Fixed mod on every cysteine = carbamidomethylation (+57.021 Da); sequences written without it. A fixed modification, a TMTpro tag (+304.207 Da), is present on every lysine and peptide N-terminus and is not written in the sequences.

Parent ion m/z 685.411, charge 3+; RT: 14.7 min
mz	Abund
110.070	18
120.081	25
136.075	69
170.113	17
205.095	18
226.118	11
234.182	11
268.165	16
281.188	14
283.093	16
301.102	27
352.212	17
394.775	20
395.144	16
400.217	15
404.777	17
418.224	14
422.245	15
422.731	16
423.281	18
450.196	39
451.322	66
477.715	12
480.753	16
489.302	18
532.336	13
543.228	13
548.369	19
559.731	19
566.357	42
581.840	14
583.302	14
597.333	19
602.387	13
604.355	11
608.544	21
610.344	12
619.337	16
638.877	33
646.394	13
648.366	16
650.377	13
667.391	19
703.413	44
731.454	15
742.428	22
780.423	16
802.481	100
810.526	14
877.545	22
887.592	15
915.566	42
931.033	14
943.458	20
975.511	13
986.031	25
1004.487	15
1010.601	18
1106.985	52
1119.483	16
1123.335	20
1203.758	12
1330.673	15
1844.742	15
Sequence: PLMGVIYVPLTDK
Confidence: secure, 99%
Chemical formula: C84[13C]14H162N16[15N]4O24S
Calculated mass: 2053.2143 Da
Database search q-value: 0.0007
Protein: Protein-L-isoaspartate(D-aspartate) O-methyltransferase (PCMT1, P22061)
Protein positions: 207-219
Residues whose order the peaks leave open: P1-M3, Y7-V8, P9-L10
What each peak is:
* 136.075 = imm(Y)
* 451.322 = y1
* 566.357 = y2
* 646.394 = b3
* 650.377 = y3-NH3
* 667.391 = y3
* 703.413 = b4
* 802.481 = b5
* 877.545 = y5
* 915.566 = b6

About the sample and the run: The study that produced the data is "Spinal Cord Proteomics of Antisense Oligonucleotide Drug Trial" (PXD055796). Sample species: Homo sapiens. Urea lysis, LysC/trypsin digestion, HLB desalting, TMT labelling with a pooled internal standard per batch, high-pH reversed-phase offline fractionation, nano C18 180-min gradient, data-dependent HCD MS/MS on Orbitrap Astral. Sample conditions: run type: fraction series; material: spinal cord tissue; extract: high-pH reversed-phase peptide fraction; fraction: 43. The digesting enzyme was trypsin. Instrument: Orbitrap Astral (fragmentation by HCD).